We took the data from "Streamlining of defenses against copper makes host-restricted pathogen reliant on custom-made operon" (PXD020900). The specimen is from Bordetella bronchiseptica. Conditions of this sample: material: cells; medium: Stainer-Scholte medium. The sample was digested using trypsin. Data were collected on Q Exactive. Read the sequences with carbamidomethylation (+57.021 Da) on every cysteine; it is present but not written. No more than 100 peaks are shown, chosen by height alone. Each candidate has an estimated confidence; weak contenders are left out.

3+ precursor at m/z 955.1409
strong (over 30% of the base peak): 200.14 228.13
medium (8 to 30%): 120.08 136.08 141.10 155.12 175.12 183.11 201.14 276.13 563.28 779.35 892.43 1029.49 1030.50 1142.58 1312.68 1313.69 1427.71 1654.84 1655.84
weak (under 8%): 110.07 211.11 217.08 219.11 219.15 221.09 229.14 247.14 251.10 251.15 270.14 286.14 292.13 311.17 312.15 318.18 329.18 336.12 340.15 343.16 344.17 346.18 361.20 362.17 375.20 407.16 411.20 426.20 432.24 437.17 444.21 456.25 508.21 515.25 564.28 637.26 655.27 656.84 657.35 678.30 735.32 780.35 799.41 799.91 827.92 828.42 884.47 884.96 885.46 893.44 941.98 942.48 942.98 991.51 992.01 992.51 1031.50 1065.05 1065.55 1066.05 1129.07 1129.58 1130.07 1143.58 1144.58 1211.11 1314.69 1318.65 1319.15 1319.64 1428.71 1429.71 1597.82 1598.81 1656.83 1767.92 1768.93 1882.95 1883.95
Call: NITDYGAFVDLGGIDGLLHITDMAWR, probability 0.99
PTMs: none | Molecular formula: C129H195N33O39S | Precursor error: -0.1 ppm | Matched intensity: 90% | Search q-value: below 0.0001 | Organism: Bordetella bronchiseptica | Neutral mass: 2862.401 Da | Residues whose order the peaks leave open: N1-I2, G6-A7, G13-I14, G16-L17
Marked peaks:
* 200.14 = a2
* 228.13 = b2
* 563.28 = y4
* 1029.49 = y8
* 779.35 = y6
* 120.08 = Imm-F
* 136.08 = Imm-Y
* 892.43 = y7
* 1312.68 = y11
* 1142.58 = y9
* 1654.84 = y15
* 1030.50 = y8 13C
* 175.12 = y1
* 1427.71 = y12
* 1313.69 = y11 13C
* 1655.84 = y15 13C
* 201.14 = a2 13C
* 276.13 = int. GAF
* 444.21 = b4
* 780.35 = y6 13C
* 362.17 = int. FVD
* 329.18 = b3
* 1428.71 = y12 13C
* 942.48 = y17++ 13C
* 1143.58 = y9 13C
* 292.13 = int. YGA
* 893.44 = y7 13C
* 564.28 = y4 13C
* 884.47 = y16++
* 217.08 = int. TD
* 941.98 = y17++
* 343.16 = int. DLGG
* 828.42 = y15++ 13C
* 884.96 = y16++ 13C
* 991.51 = y18++
* 827.92 = y15++
* 1597.82 = y14
* 361.20 = y2
* 678.30 = y5
* 336.12 = int. DYG
* 992.01 = y18++ 13C
* 432.24 = y3
* 1129.58 = y21++ 13C
* 407.16 = int. DYGA
* 1882.95 = y17
* 211.11 = b2-NH3
* 221.09 = int. YG
* 1883.95 = y17 13C
* 1065.55 = y19++ 13C
* 110.07 = Imm-H
* 219.15 = int. FV-CO
* 219.11 = int. AF
* 1065.05 = y19++
* 1598.81 = y14 13C
* 312.15 = b3-NH3
* 656.84 = y11++
* 1656.83 = y15 13C2
* 286.14 = int. DLG
* 1768.93 = y16 13C
* 1129.07 = y21++
* 229.14 = b2 13C
* 1031.50 = y8 13C2
* 515.25 = y8++
* 426.20 = b4-H2O
* 1767.92 = y16
* 992.51 = y18++ 13C2
* 942.98 = y17++ 13C2
* 1319.15 = y24++ 13C
* 437.17 = int. TDYG
* 1066.05 = y19++ 13C2
* 885.46 = y16++ 13C2
* 311.17 = b3-H2O
* 735.32 = b7
* 1314.69 = y11 13C2
* 1429.71 = y12 13C2
* 1319.64 = y24++ 13C2
* 657.35 = y11++ 13C
* 318.18 = int. AFV
* 251.15 = int. LH
* 799.91 = y14++ 13C
* 1130.07 = y21++ 13C2
* 375.20 = int. GAFV
* 247.14 = int. FV
* 799.41 = y14++
* 344.17 = int. DLGG 13C
* 1144.58 = y9 13C2
* 1318.65 = y24++